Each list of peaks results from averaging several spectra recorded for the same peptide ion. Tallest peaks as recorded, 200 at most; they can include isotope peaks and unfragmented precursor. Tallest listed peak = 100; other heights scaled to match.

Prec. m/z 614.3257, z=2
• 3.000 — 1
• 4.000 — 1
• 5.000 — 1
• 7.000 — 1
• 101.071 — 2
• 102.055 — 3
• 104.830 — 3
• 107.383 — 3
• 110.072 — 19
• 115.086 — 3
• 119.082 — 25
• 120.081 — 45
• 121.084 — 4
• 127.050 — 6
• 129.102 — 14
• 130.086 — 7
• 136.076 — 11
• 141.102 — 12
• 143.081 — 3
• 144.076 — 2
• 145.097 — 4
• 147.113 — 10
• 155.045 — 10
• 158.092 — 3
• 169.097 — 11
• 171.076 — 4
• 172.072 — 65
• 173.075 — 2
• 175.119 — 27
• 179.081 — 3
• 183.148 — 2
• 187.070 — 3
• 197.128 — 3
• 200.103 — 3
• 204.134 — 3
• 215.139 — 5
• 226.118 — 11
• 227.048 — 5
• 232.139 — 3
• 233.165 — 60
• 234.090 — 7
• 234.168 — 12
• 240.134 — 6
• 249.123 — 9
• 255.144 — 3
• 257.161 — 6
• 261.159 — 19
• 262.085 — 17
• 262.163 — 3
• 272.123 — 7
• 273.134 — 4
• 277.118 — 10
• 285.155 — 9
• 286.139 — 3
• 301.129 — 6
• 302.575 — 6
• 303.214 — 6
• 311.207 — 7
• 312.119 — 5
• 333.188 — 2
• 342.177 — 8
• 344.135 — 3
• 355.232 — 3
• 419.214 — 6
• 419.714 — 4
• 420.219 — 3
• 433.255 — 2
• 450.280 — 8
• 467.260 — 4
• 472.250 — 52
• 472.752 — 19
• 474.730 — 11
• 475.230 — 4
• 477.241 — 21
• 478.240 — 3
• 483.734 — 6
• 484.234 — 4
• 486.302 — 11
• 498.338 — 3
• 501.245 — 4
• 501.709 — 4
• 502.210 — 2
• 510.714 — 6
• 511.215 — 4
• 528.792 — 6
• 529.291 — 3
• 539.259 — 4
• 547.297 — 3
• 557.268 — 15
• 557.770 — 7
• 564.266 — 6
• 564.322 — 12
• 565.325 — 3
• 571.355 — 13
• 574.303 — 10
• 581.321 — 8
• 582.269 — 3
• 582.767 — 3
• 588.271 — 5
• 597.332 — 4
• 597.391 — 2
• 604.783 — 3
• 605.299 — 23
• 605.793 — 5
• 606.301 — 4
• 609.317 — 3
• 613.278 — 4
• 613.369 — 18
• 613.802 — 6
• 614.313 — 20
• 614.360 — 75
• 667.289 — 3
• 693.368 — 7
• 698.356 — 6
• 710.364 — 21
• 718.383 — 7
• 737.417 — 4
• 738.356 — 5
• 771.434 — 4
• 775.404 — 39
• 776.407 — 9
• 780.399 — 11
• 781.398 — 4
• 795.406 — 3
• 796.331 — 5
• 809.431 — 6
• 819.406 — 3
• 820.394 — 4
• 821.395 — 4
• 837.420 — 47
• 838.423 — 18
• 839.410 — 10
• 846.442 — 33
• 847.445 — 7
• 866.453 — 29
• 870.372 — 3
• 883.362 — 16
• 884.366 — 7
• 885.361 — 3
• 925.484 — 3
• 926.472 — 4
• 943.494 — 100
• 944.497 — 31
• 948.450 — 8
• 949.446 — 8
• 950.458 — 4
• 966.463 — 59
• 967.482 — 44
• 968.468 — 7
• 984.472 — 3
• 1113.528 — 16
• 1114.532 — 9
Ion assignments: 175.12: y1 +R; 232.14: y2 +G; 333.19: y3 +T; 477.24: y5 +GS; 605.30: y6 +Q; 718.38: y7 +L; 775.40: y8 +G; 846.44: y9 +A; 943.49: y10 +P; 472.25: y10^2; 528.79: y11^2 +L; 172.07: b2 +GN; 285.16: b3 +L; 158.09: y1-NH3; 588.27: y6-NH3; 925.48: y10-H2O; 926.47: y10-NH3; 155.05: b2-NH3; 144.08: a2; 257.16: a3; 226.12: int. PAG; 467.26: int. PAGLQ; 101.07: imm Q; 173.08: b2 13C; 472.75: y10^2 13C; 478.24: y5 13C; 529.29: y11^2 13C; 606.30: y6 13C; 776.41: y8 13C; 847.45: y9 13C; 944.50: y10 13C
Rank 1: GNLPAGLQGSTGR (prob. 99%)
Elemental formula: C50H86N18O18
Monoisotopic mass: 1226.6367 Da
Intensity explained: 32%
Order taken from the database: G1-N2, G9-S10

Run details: The sample was prepared from Escherichia coli. Dissociation method: HCD.